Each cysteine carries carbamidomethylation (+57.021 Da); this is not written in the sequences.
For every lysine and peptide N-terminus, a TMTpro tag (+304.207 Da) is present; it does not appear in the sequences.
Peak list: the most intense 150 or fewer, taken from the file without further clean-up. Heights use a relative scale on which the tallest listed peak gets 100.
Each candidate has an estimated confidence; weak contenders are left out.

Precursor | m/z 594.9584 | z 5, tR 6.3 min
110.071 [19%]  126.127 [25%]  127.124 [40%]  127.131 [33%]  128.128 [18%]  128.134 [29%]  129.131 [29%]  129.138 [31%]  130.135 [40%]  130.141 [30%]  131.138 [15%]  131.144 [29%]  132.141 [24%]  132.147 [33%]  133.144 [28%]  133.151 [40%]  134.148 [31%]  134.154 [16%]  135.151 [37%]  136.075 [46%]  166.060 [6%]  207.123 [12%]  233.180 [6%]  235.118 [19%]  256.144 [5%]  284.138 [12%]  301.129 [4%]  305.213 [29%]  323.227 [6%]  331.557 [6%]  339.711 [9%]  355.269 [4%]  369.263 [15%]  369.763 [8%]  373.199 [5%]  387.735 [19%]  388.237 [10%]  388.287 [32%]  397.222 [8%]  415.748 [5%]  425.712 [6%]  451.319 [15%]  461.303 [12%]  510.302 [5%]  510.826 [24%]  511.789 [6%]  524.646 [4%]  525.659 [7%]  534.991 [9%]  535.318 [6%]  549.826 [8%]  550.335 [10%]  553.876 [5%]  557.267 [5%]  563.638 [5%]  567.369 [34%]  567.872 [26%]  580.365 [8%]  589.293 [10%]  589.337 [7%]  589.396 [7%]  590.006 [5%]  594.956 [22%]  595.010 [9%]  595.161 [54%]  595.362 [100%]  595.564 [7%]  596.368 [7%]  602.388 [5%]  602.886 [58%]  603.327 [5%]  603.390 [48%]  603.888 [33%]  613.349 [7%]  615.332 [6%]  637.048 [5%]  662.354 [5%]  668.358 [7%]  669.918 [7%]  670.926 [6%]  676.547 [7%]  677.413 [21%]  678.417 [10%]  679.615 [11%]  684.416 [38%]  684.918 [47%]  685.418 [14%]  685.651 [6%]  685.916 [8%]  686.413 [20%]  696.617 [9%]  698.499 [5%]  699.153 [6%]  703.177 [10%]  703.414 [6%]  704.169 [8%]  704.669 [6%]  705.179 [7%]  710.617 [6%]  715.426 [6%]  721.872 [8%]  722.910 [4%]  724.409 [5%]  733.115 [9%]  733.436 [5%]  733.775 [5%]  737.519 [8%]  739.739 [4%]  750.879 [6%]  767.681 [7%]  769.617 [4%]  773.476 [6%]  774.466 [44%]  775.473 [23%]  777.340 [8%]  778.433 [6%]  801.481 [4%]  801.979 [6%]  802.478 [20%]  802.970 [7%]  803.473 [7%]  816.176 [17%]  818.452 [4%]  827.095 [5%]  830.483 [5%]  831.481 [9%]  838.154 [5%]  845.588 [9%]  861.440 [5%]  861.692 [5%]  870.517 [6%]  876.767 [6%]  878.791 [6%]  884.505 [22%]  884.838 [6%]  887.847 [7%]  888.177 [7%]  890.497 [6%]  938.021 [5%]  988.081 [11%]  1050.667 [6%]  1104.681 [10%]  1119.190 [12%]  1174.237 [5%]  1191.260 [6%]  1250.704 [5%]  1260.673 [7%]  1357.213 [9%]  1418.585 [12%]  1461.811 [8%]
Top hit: KPWLAYPHYKPPEK
Reliability: 99%
Matched intensity: 66%
Bond coverage: 10 of 13
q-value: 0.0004
Measured neutral mass: 2969.756 Da
Ion assignments:
* 110.071 = Imm-H
* 126.127 = tag reporter
* 127.124 = tag reporter
* 127.131 = tag reporter
* 128.128 = tag reporter
* 128.134 = tag reporter
* 129.131 = tag reporter
* 129.138 = tag reporter
* 130.135 = tag reporter
* 130.141 = tag reporter
* 131.138 = tag reporter
* 131.144 = tag reporter
* 132.141 = tag reporter
* 132.147 = tag reporter
* 133.144 = tag reporter
* 133.151 = tag reporter
* 134.148 = tag reporter
* 134.154 = tag reporter
* 135.151 = tag reporter
* 136.075 = Imm-Y
* 305.213 = cleaved tag
* 369.263 = b1++
* 369.763 = b1++ isotope
* 387.735 = y4++
* 388.237 = y4++ isotope
* 397.222 = internal PWL
* 451.319 = y1
* 510.826 = b3++
* 535.318 = y8+++
* 567.369 = b4++
* 567.872 = b4++ isotope
* 580.365 = y2
* 594.956 = prec^5
* 595.161 = prec^5 isotope
* 595.362 = prec^5 2nd isotope
* 595.564 = prec^5 3rd isotope
* 602.886 = b5++
* 603.390 = b5++ isotope
* 603.888 = b5++ 2nd isotope
* 613.349 = y10+++
* 677.413 = y3
* 678.417 = y3 isotope
* 684.416 = b6++
* 684.918 = b6++ isotope
* 685.418 = b6++ 2nd isotope
* 685.916 = b6++ 3rd isotope
* 733.115 = b10+++
* 737.519 = b1
* 774.466 = y4
* 775.473 = y4 isotope
* 801.481 = b8++
* 801.979 = b8++ isotope
* 802.478 = y8++
* 830.483 = internal PHYK

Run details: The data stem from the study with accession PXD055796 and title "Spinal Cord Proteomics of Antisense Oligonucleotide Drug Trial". The sample was taken from Homo sapiens. Sample conditions: run type: fraction series; material: spinal cord tissue; extract: high-pH reversed-phase peptide fraction; fraction: 56. Digestion was done with trypsin. Spectra were acquired by HCD fragmentation; the instrument was Orbitrap Astral.